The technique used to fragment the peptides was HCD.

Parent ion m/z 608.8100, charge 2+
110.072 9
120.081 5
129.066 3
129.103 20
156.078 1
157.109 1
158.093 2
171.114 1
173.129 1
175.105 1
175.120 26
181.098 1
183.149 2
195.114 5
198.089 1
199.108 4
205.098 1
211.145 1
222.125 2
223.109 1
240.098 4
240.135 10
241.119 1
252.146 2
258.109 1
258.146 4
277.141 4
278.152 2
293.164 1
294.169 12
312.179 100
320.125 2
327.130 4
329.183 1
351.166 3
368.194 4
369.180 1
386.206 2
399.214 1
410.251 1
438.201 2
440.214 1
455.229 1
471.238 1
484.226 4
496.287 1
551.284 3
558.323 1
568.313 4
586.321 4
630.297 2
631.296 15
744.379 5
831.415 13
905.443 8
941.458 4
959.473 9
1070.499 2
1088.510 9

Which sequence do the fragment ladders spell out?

The precursor ion (m/z 608.8100, charge 2+) has a neutral mass of 1215.605 Da.

y series, C-terminal end first, starting from the mass of water plus a proton (19.018):
y1 175.120: +156.102 = R
y2 312.179: +137.059 = H
y4 484.226: +172.047 = tentatively D + G, order unknown
y5 631.296: +147.070 = F
y6 744.379: +113.083 = L/I
y7 831.415: +87.036 = S
y8 959.473: +128.058 = Q
y9 1088.510: +129.037 = E
From the end of the y ladder to the whole peptide (MH+): 128.10 = K

Series: b; read from: N-terminus; start: a proton (1.007):
b2 258.146: +257.139 = tentatively E + K, or R + T, order unknown
b3 386.206: +128.060 = Q
b5 586.321: +200.115 = tentatively L/I + S, or T + V, order unknown
b ion 905.443: +319.122 = a gap of unknown composition
Last b ion to whole peptide (MH+, less water): 293.16 = tentatively H + R, order unknown

Together the steps give KEQSLF<gap 172.047>HR, with each open stretch written as its mass. Any L could be I.

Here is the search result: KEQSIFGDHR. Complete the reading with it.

172.047: GD, 172.048 by calculation
Whole peptide: calculated 1215.600 Da, measured 1215.605.

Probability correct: 0.99
Explained peaks: 175.120 y1, 312.179 y2, 484.226 y4, 631.296 y5, 744.379 y6, 831.415 y7, 959.473 y8, 1088.510 y9, 258.146 b2, 386.206 b3, 586.321 b5, 905.443 b8, 157.109 y1-18, 158.093 y1-17, 294.169 y2-18, 941.458 y8-18, 471.238 y8-18^2+, 1070.499 y9-18, 240.135 b2-18, 241.119 b2-17, 368.194 b3-18, 369.180 b3-17, 455.229 b4-18, 568.313 b5-18, 558.323 a5, 205.098 int. FG, 240.098 int. EQ-18, 258.109 int. EQ, 320.125 int. FGD, 329.183 int. QSI, 110.072 Imm-H, 120.081 Imm-F